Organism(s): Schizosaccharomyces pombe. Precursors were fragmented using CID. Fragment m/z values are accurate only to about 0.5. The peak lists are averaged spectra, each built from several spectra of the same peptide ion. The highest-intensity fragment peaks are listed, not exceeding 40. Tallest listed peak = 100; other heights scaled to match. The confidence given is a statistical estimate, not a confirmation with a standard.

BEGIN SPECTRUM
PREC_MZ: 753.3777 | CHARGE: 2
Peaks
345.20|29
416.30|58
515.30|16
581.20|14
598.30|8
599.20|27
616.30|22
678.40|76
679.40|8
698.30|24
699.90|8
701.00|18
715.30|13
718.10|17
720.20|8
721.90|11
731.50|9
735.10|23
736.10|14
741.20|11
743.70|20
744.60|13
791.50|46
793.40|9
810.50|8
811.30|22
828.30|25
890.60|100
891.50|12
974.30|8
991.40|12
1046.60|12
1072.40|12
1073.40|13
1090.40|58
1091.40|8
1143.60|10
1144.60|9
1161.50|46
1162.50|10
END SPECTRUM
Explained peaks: [(890.60, "y8+"), (678.40, "y6+"), (1090.40, "b10+"), (416.30, "y4+"), (791.50, "y7+"), (1161.50, "b11+"), (345.20, "y3+ or b3+"), (599.20, "b6-NH3+"), (828.30, "b8+"), (698.30, "b7-NH3+"), (616.30, "b6+"), (811.30, "b8-NH3+"), (515.30, "y5+"), (715.30, "b7+"), (1073.40, "b10-NH3+"), (1072.40, "b10-H2O+"), (991.40, "b9+"), (891.50, "y8+ iso1"), (1046.60, "y10+"), (1143.60, "y11-H2O+ or b11-H2O+"), (1162.50, "b11+ iso1"), (679.40, "y6+ iso1"), (1091.40, "b10+ iso1"), (598.30, "b6-H2O+"), (974.30, "b9-NH3+")]
Candidate sequences:
1. DNDDGVVIYVAPTK	secure, 99%
Mods: none; Calculated monoisotopic mass: 1504.7409 Da; Bonds covered: 7 of 13; Protein match: Uncharacterized helicase C694.02 (SPAC694.02, Q9P7T8)